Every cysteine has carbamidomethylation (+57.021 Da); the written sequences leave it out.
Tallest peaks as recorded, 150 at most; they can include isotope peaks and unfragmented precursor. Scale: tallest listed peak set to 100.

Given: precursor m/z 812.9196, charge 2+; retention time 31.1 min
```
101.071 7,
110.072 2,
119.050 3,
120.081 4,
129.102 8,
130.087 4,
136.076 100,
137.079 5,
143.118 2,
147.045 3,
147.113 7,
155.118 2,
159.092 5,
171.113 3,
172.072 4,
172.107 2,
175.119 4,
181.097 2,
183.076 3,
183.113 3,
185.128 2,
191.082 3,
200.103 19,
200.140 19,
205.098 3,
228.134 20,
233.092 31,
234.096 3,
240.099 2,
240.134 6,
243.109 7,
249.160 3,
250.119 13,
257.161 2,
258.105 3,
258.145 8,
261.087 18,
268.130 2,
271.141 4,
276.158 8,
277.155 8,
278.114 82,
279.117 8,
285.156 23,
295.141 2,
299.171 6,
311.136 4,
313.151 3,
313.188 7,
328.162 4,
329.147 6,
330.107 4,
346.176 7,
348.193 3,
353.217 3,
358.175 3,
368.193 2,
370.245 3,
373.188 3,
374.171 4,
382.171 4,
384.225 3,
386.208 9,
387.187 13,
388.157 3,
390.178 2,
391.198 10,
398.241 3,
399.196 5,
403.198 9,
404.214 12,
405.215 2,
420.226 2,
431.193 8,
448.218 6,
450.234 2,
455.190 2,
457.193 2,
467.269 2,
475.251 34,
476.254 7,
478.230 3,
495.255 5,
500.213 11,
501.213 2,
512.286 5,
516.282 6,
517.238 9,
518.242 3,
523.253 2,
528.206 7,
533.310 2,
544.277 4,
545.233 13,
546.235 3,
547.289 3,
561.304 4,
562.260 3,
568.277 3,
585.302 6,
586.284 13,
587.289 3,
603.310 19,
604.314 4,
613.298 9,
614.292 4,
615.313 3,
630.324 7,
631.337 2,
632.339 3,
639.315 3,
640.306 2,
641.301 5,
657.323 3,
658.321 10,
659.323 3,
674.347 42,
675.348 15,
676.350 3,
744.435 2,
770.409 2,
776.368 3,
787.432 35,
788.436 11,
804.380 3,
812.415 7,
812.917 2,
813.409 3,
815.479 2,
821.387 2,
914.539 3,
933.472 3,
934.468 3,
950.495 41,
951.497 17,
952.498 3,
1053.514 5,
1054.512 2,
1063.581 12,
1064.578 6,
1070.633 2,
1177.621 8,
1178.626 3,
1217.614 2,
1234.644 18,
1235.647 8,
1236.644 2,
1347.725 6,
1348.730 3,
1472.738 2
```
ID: YNLGNLYLAQAQEK (confidence 0.99)
Modified residues: none | Elemental formula: C73H113N19O23 | Calculated monoisotopic mass: 1623.8257 Da | Explained intensity: 74% | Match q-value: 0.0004 | Neutral mass: 1623.825 Da | Order not fixed by the main ion series: Y1-N2
Assignments:
y1	147.113
y2	276.158
y3	404.214
y4	475.251
y5	603.310
y6	674.347
y7	787.432
y8	950.495
y9	1063.581
y10	1177.621
y11	1234.644
y12	1347.725
b2	278.114
b3	391.198
b4	448.218
b5	562.260
y1-H2O	129.102
y1-NH3	130.087
y2-H2O	258.145
y3-H2O	386.208
y3-NH3	387.187
y5-H2O	585.302
y5-NH3	586.284
y7-NH3	770.409
y11-NH3	1217.614
b2-NH3	261.087
b3-H2O	373.188
b3-NH3	374.171
b4-NH3	431.193
b5-NH3	545.233
b6-NH3	658.321
b7-NH3	821.387
a2	250.119
a4	420.226
p++	812.917
internal LG-CO	143.118
internal LG	171.113
internal GN	172.072
internal AQ-CO	172.107
internal LA	185.128
internal AQ	200.103
internal NL-CO	200.140
internal NL	228.134
internal LY-CO	249.160
internal AQA	271.141
internal LY	277.155
internal NLG	285.156
internal AQE-H2O	311.136
internal LAQ	313.188
internal QAQ	328.162
internal AQE	329.147
internal YLA	348.193
internal LAQA	384.225
internal LGNL	398.241
internal NLGN	399.196
internal YLAQ	476.254
imm Q	101.071
imm Y	136.076
imm Y iso1	137.079
b2 iso1	279.117
y3 iso1	405.215
b5-NH3 iso1	546.235
y5-NH3 iso1	587.289
y5 iso1	604.314
b6-NH3 iso1	659.323
y6 iso1	675.348
y6 iso2	676.350
y7 iso1	788.436
y8 iso1	951.497
y8 iso2	952.498
y9 iso1	1064.578
y10 iso1	1178.626
y11 iso1	1235.647
y11 iso2	1236.644
y12 iso1	1348.730

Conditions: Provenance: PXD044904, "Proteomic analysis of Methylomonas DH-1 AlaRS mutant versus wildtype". The sample was sourced from Methylomonas sp. Experimental condition: strain: DH-1; material: cells; medium: nitrate mineral salts medium with 20% methane. The peptides come from proteins digested with trypsin. Acquired on Q Exactive Plus with HCD.